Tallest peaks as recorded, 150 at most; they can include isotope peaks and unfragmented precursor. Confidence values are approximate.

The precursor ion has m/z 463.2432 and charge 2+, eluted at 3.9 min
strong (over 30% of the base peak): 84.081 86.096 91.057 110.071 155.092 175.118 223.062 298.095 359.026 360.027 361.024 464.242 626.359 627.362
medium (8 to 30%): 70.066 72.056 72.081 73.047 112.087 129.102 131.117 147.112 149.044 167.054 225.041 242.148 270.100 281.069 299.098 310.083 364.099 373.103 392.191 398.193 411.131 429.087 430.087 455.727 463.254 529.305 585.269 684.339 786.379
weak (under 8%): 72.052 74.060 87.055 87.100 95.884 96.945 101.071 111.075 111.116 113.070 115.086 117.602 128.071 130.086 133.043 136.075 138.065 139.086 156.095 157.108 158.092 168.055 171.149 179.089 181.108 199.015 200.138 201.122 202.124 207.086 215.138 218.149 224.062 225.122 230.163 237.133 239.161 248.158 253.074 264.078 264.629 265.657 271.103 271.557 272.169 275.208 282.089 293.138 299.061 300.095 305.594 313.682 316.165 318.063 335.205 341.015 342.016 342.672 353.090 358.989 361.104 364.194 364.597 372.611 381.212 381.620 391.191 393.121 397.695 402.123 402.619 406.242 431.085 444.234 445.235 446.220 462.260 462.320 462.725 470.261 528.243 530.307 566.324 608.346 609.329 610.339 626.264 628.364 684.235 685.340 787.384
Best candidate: LQVGHSER, probability 0.98
Theoretical neutral mass: 924.4777 Da | Precursor error: -6.3 ppm | Bond coverage: 5 of 7 | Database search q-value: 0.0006 | Protein: Putative Oxidoreductase, Gfo/Idh/MocA family (NITMOv2_3534, A0A0K2GG66) | Organism: Nitrospira moscoviensis | Observed mass: 924.472 Da | Order not shown by the fragments: L1-Q2, S6-E7
Peaks accounted for: 110.071 = Imm-H, 86.096 = Imm-L/I, 175.118 = y1, 684.339 = y6, 585.269 = y5, 242.148 = b2, 72.081 = Imm-V, 398.193 = y7-NH3^2+, 112.087 = Imm-R-NH3, 225.122 = b2-NH3, 111.075 = Imm-H iso1, 685.340 = y6 iso1, 397.695 = y7-H2O^2+, 87.100 = Imm-L/I iso1, 342.672 = y6^2+, 391.191 = y3, 264.629 = y4^2+, 528.243 = y4, 157.108 = y1-H2O, 158.092 = y1-NH3, 381.212 = b4-NH3, 101.071 = Imm-Q, 293.138 = y5^2+

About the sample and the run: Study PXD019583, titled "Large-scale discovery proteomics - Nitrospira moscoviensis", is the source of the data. Taxon: Nitrospira moscoviensis. Recorded for this sample: run type: fraction series; strain: M-1; genome: NZ_CP011801.1; material: cells; medium: NOB mineral salts medium with nitrite; setting: membrane bioreactor, steady state; extract: soluble protein fraction, high pH reversed-phase fractionated; fraction: high pH fraction 2. Proteins were subjected to digestion with trypsin. Instrument: Q Exactive.